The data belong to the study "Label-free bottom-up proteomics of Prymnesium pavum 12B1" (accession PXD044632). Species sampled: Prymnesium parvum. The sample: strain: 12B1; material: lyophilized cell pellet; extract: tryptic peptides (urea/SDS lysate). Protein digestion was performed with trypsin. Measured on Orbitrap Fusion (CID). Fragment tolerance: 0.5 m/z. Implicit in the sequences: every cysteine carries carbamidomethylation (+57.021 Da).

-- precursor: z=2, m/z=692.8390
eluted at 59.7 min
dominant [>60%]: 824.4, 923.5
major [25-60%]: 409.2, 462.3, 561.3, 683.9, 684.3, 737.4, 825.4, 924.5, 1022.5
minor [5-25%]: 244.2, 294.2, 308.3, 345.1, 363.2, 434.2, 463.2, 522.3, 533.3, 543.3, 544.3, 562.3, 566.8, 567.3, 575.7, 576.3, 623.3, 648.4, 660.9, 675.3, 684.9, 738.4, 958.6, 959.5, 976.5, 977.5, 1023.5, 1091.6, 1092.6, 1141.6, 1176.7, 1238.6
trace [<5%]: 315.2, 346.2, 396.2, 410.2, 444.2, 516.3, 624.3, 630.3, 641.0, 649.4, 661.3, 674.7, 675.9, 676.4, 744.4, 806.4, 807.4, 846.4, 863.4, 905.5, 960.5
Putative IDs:
1) FSQVVSNTLDM[+15.9949]K (confidence 0.99)
Mods: oxidation on M11 | Chemical formula: C59H97N15O21S | Mass error: -5.0 ppm | Intensity explained: 82% | Bonds covered: 10 of 11 | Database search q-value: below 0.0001 | Protein match: 40S ribosomal protein S18 (AB1Y20_019930, A0AB34JVX1) | Protein's organism: Prymnesium parvum | Neutral mass: 1383.663 Da | Order not fixed by the main ion series: F1-S2
Fragment annotation: y2 294.2, b3-18 345.1, b3 363.2, y3 409.2, y3 13C 410.2, a4 434.2, b4-18 444.2, b4 462.3, b4 13C 463.2, y4 522.3, a5 533.3, b5-18 543.3, b5 561.3, b5 13C 562.3, y10^2 575.7, y5 623.3, y5 13C 624.3, b6-18 630.3, b6 648.4, b6 13C 649.4, parent-18^2 683.9, y6 737.4, y6 13C 738.4, b7-18 744.4, y7-18 806.4, y7-17 807.4, y7 824.4, y7 13C 825.4, b8-17 846.4, b8 863.4, y8-18 905.5, y8 923.5, y8 13C 924.5, b9-18 958.6, b9 976.5, b9 13C 977.5, y9 1022.5, y9 13C 1023.5, b10 1091.6, b10 13C 1092.6, b11 1238.6